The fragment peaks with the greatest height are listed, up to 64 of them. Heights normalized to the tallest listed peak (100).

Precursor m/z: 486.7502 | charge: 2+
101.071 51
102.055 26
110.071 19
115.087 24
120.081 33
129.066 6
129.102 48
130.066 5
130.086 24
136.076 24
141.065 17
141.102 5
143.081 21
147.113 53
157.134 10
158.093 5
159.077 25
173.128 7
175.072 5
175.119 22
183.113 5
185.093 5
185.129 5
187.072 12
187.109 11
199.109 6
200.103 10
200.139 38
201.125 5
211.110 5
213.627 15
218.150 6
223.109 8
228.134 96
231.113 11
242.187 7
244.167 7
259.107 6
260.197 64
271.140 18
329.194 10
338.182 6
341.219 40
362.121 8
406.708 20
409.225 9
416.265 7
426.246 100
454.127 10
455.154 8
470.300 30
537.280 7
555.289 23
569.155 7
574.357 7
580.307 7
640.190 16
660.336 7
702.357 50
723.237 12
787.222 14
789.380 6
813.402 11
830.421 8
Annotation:
175.119,y1 +R
329.194,y3 +PG
426.246,y4 +P
213.627,y4(2+)
555.289,y5 +E
702.357,y6 +F
830.421,y7 +Q
143.081,b2 +AA
271.140,b3 +Q
158.093,y1-NH3
537.280,y5-H2O
406.708,y7-H2O(2+)
115.087,a2
101.071,Imm-Q
102.055,Imm-E
120.081,Imm-F
Candidate sequences:
1. AAQFEPPGR [near certain]
Backbone bonds with an ion: 6 of 8
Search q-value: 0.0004
Measured neutral mass: 971.486 Da

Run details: The sample is from Homo sapiens. The digest was prepared with trypsin. Fragmentation technique: HCD.